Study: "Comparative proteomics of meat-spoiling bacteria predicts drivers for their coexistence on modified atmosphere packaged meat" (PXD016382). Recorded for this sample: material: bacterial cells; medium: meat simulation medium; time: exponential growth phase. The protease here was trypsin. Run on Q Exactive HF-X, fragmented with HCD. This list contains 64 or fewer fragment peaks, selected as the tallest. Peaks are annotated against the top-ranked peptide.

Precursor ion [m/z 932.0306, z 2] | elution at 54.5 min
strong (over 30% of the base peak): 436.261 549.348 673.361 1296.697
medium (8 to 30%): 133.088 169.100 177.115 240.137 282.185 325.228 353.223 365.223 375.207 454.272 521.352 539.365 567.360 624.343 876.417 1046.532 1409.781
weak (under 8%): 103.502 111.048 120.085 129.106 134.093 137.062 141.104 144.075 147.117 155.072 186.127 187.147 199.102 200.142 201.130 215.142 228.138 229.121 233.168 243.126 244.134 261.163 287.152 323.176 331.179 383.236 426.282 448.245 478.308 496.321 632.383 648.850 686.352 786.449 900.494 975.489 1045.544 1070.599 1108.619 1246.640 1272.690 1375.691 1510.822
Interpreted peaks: 1296.70 y12, 673.36 y6, 549.35 b6-H2O, 436.26 b5-H2O, 454.27 b5, 567.36 b6, 282.19 int. PAL, 240.14 b3, 169.10 b2, 353.22 b4, 539.37 a6, 325.23 a4, 624.34 int. PEGLNI, 1409.78 y13, 1510.82 y14, 648.85 y12++, 1070.60 y10, 228.14 int. LN, 147.12 y1, 141.10 a2, 383.24 int. PALT, 200.14 int. LN-CO, 496.32 int. PALTI, 900.49 y8, 215.14 int. LT, 187.15 int. LT-CO, 786.45 y7, 448.25 y4
Suggested sequence: APALTIPEGLNIPQTAEK [confident, 99%]
Mods: none; Molecular formula: C83H139N21O27; Explained intensity: 64%; Observed mass: 1862.047 Da